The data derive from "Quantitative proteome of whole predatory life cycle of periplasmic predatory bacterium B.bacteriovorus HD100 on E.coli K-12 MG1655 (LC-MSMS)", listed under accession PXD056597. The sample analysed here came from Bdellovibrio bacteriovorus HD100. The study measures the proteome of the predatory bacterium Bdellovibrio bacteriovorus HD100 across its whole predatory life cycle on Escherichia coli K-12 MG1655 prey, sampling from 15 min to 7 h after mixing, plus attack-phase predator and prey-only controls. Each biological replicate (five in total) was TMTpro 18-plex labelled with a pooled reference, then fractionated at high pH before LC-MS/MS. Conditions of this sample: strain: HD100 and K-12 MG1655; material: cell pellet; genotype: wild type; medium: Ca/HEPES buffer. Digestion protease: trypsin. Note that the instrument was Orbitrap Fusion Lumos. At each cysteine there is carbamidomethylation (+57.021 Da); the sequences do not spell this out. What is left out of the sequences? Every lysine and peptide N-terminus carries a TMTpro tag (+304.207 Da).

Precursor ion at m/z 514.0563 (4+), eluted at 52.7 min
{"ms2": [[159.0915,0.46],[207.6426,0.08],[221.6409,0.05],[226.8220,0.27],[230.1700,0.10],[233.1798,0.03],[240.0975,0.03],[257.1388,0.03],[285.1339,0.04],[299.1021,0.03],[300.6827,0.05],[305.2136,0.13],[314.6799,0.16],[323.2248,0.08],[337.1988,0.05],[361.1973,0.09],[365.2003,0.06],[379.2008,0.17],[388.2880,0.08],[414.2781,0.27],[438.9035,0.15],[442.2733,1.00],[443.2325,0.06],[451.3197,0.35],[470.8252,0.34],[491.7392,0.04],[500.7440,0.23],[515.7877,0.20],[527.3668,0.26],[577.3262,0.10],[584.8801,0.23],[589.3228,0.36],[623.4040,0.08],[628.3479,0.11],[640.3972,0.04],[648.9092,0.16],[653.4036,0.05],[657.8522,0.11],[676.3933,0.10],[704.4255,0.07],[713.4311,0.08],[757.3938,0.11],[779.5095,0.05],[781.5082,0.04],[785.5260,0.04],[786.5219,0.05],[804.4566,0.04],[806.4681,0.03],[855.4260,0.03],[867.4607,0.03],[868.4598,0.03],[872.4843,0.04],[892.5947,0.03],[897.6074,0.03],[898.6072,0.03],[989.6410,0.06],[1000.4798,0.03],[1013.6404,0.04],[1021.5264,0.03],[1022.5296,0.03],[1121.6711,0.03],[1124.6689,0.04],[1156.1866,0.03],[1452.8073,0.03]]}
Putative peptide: HWEQDLGKK (confidence 99%)
Modified residues: only the fixed ones; Elemental formula: C75[13C]21H152N18[15N]6O24; Monoisotopic mass: 2052.1938 Da; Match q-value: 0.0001; Protein's organism: Bdellovibrio bacteriovorus
Interpreted peaks: 159.0915 [immonium W], 221.6409 [b1++], 305.2136 [whole tag], 314.6799 [b2++], 379.2008 [b3++], 414.2781 [a1+], 442.2733 [b1+], 443.2325 [b4++], 451.3197 [y1+], 470.8252 [y3++], 491.7392 [b5-H2O++], 500.7440 [b5++], 527.3668 [y4++], 584.8801 [y5++], 628.3479 [b2+], 640.3972 [y6-NH3++], 648.9092 [y6++], 704.4255 [y7-H2O++], 713.4311 [y7++], 757.3938 [b3+], 806.4681 [y8++], 1000.4798 [b5+]